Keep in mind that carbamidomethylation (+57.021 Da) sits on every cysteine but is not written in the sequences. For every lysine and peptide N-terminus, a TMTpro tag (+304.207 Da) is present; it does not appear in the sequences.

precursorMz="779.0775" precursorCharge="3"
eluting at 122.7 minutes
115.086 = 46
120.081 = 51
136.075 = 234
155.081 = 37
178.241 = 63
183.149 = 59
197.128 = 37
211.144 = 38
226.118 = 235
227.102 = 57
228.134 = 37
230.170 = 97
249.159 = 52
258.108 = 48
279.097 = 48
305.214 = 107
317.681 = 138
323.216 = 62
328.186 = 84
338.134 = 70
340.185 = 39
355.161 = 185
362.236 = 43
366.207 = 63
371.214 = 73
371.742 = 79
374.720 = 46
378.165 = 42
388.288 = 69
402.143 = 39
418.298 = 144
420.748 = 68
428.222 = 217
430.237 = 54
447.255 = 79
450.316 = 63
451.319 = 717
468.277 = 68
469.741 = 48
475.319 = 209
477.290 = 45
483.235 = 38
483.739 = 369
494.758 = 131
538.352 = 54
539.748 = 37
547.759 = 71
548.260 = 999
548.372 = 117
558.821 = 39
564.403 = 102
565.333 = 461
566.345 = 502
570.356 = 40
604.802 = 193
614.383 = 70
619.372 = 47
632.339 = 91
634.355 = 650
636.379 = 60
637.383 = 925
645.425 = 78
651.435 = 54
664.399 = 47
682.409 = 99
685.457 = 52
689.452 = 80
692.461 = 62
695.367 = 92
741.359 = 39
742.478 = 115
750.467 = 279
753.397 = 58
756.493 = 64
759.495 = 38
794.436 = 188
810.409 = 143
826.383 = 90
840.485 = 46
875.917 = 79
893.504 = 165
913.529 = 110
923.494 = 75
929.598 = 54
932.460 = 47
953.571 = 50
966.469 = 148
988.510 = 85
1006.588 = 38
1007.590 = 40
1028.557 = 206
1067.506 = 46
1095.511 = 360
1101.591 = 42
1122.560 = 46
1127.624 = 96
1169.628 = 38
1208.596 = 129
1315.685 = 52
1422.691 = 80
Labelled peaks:
y1 451.319
y2 566.345
y3 637.383
y4 750.467
y5 913.529
y6 1028.557
y7 1127.624
b1 418.298
b2 565.333
b5 966.469
b6 1095.511
b7 1208.596
b9 1422.691
y3-H2O 619.372
int IVD 328.186
int VDY 378.165
int CP[+15.9949]Q 402.143
Imm-Y 136.075
cleaved tag 305.214
Candidate: LM[+15.9949]CP[+15.9949]QEIVDYIADK
Assignment confidence: 75%
Other contenders: something else, probability 25%
Observed mass: 2334.211 Da

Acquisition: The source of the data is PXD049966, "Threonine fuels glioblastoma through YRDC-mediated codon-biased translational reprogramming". The material is from Homo sapiens. Proteolysis: trypsin. Acquired on Orbitrap Fusion Lumos with HCD.